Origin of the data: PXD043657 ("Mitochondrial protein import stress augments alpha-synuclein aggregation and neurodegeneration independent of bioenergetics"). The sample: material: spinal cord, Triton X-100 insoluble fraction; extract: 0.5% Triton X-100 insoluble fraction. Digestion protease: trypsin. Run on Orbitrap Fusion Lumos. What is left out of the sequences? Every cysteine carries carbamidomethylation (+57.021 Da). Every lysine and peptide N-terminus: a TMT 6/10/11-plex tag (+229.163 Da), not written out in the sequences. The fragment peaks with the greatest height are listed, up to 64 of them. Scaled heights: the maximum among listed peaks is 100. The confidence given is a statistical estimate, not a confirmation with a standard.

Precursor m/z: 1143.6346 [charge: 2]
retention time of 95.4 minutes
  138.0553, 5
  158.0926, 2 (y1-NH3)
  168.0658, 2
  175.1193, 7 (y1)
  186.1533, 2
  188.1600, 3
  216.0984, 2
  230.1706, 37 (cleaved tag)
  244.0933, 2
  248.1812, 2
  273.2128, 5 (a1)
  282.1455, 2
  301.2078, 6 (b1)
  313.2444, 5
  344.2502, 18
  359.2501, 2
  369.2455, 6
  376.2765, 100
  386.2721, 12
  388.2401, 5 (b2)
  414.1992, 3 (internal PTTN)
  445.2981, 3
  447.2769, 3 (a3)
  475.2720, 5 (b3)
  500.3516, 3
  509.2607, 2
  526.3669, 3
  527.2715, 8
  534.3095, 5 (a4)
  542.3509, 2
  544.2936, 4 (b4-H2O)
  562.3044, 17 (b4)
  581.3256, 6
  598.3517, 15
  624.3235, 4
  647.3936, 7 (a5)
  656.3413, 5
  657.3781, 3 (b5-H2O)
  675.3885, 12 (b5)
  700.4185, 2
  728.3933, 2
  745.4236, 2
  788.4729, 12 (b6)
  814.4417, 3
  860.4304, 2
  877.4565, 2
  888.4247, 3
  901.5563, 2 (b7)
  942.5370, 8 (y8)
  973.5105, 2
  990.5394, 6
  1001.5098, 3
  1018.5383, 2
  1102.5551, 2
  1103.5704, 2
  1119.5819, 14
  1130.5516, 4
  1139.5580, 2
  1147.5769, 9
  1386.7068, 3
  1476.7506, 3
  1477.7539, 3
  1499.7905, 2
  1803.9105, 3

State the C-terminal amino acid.
That is arginine (R).

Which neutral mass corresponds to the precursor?
By the relation M = (m/z − 1.00728) × 2, M is 2285.255 Da.

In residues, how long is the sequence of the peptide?
The peptide is 19 residues long.

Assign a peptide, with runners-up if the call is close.
ASSSILINEAEPTTNIQIR (high, 99%)

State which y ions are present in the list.
y1 and y8.